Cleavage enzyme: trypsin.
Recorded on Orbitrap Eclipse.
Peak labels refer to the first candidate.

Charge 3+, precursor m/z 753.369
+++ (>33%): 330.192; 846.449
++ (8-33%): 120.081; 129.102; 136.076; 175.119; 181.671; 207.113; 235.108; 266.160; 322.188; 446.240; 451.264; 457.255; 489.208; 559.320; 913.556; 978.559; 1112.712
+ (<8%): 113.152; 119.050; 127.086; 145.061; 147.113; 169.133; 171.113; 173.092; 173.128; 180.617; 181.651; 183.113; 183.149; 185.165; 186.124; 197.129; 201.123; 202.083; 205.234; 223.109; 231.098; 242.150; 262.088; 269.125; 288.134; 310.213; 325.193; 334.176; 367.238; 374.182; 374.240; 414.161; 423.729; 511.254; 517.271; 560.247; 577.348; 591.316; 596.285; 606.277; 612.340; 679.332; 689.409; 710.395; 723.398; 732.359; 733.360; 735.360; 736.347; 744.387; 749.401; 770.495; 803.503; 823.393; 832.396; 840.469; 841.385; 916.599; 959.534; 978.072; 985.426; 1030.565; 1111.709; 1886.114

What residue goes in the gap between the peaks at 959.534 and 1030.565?
Here the gap is 71.031, a match for alanine (A) with its residue mass of 71.037.

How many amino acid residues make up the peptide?
Peptide length = 19 residues.

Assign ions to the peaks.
{"175.119": "y1", "446.240": "y4", "559.320": "y5", "749.401": "y6", "846.449": "y7", "423.729": "y7++", "959.534": "y8", "1030.565": "y9", "235.108": "b2", "334.176": "b3", "207.113": "a2", "120.081": "immonium F", "136.076": "immonium Y"}

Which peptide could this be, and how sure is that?
SFVENYNLNM(+15.99)AIPW(+3.99)IAAER
Probability correct: 90%
Alternatives: nothing close

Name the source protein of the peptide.
Biotin-dependent long chain acyl-coenzyme A carboxylase beta4 subunit (accD4, O53578), residues 463 to 481.

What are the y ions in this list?
y1, y4, y5, y6, y7, y8 and y9.